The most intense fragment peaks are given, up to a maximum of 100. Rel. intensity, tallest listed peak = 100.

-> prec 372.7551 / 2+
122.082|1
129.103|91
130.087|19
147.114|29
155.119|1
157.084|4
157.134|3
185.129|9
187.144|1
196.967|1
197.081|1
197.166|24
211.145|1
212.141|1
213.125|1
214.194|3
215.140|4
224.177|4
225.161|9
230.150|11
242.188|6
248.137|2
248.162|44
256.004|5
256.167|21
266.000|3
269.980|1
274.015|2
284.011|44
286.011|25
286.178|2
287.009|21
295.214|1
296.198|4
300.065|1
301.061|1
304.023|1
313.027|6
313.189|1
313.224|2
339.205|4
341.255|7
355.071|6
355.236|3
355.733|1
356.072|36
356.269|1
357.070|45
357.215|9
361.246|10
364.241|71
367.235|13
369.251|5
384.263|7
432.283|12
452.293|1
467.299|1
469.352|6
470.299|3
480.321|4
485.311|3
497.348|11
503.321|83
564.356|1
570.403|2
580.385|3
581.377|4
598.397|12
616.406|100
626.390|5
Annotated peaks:
ion	m/z
y1	147.114
y2	248.162
y3	361.246
y4	432.283
y5	503.321
y6	616.406
b2	242.188
b3	313.224
b4	384.263
b5	497.348
b6	598.397
y1-H2O	129.103
y1-NH3	130.087
y2-H2O	230.150
y5-H2O	485.311
b2-H2O	224.177
b2-NH3	225.161
b3-H2O	295.214
b3-NH3	296.198
b4-NH3	367.235
b5-NH3	480.321
b6-H2O	580.385
a2	214.194
a4	356.269
a5	469.352
a6	570.403
precursor-NH3²⁺	364.241
internal-LA-CO	157.134
internal-LA	185.129
internal-IT-CO	187.144
internal-IT	215.140
internal-LAA	256.167
internal-AIT	286.178
internal-AAIT	357.215
internal-LAAI	369.251
Top hit: KLAAITK (99%)
Elemental formula: C34H65N9O9; Calculated monoisotopic mass: 743.4905 Da; Explained intensity: 70%; Bond coverage: 6 of 6; From protein: Protein MCM10 homolog (MCM10, Q7L590); Location: 659-665; Taxon: Homo sapiens; Precursor neutral mass: 743.496 Da

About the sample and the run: The origin of the sample is Homo sapiens. The protease here was trypsin. Note that fragmentation was by HCD.